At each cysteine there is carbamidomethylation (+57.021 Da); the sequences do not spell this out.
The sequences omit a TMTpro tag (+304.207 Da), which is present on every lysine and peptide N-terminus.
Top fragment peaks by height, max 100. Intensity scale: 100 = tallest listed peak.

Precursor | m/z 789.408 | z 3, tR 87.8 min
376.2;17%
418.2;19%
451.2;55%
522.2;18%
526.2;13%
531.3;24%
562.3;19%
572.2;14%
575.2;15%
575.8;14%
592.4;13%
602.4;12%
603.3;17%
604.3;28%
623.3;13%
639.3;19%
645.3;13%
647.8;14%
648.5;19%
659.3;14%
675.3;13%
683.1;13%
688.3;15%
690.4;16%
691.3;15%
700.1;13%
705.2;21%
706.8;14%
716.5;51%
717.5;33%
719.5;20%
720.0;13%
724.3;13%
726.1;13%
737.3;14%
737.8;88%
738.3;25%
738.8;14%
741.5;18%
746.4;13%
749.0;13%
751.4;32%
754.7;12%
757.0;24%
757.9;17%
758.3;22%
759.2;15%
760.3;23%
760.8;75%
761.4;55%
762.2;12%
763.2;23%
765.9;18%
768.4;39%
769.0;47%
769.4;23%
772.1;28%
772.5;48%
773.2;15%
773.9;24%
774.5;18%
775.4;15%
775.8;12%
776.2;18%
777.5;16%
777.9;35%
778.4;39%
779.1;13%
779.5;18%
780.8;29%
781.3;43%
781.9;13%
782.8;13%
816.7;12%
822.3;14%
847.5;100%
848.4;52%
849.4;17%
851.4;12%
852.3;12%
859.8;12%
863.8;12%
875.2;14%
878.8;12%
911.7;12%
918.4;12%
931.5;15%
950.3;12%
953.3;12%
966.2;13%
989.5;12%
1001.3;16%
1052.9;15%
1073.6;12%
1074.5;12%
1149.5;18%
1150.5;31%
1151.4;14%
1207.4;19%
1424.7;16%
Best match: LIANMPESGPSYEFHLTR
Chance of being right: 0.90
Competing matches: -
Mods: only the fixed ones | Chemical formula: C100[13C]7H165N25[15N]2O31S | Intensity explained: 17% | Cleavages seen: 9 of 17 | Protein's organism: Homo sapiens | Residues whose order the peaks leave open: P6-E7, S8-G9, P10-F14, L16-R18
Fragment annotation: y4 = 526.2 | y9 = 1149.5 | y9^2 = 575.2 | y13^2 = 760.8 | y16^2 +ANM = 918.4 | b1 +L = 418.2 | b2 +I = 531.3 | b3 +A = 602.4 | b4 +N = 716.5 | b7 +MPE = 1073.6 | b15^2 = 989.5 | b5 or b13^2 = 847.5

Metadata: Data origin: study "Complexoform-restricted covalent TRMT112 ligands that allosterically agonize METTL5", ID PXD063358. Sample species: Homo sapiens. The sample: strain: Ramos; material: cells; extract: streptavidin enrichment of probe-labelled proteins (protein-directed ABPP); method: TMT multiplex, MS3, Orbitrap; multiplexed conditions: DMSO or competitors FWG-1A, FWG-1B, FWG-2A, FWG-2B (50 µM, 3 h) followed by alkyne probes FWG-3A, FWG-3B, FWG-4A, FWG-4B (10 µM, 1 h); fraction: 08. Cleavage enzyme: trypsin. Method used for fragmentation: CID. Low-resolution MS/MS; allow 0.5 m/z on fragment masses.